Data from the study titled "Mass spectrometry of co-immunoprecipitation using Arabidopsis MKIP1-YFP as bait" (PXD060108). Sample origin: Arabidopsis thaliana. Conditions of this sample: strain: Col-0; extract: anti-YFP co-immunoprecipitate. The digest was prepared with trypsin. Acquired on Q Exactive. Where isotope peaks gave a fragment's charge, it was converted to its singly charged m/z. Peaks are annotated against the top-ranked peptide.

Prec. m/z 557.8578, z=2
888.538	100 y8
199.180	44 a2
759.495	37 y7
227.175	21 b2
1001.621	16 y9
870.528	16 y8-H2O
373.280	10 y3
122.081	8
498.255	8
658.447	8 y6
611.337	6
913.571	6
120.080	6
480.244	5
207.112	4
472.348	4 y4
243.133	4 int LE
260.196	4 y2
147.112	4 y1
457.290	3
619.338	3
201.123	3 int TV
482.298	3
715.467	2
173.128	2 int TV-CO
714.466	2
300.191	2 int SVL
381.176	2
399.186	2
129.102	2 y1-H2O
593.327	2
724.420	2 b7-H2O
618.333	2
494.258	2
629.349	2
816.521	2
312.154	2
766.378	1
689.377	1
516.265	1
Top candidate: LLETVSVLLK
Certainty: firm, 99%
Mods: none
Calculated mass: 1113.7009 Da
Mass error: +0.1 ppm
Matched intensity: 79%
Backbone bonds with an ion: 8 of 9
Residues the ladder does not order: V5-S6